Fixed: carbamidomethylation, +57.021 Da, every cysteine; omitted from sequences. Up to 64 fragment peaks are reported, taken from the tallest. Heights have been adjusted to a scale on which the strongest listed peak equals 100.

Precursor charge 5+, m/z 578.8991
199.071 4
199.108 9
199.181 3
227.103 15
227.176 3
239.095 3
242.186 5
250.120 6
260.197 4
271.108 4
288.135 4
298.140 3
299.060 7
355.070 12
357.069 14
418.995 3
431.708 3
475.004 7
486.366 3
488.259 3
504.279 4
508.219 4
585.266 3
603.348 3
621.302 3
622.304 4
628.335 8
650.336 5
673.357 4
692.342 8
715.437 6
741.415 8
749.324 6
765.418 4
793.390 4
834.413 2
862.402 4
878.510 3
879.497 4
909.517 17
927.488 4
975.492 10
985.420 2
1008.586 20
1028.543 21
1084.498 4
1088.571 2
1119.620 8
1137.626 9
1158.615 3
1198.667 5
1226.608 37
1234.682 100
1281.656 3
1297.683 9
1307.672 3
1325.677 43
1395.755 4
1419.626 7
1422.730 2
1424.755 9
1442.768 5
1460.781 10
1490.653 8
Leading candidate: no confident match

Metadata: In terms of species, the sample is from Enterobacter cloacae. Sample conditions: strain: ATCC 23355; material: cell lysate; extract: streptavidin enrichment of click-labelled proteins. Protease: trypsin. Instrument used: Q Exactive Plus. Multiply charged fragments may be listed at their singly charged m/z, since the data were charge-deconvoluted.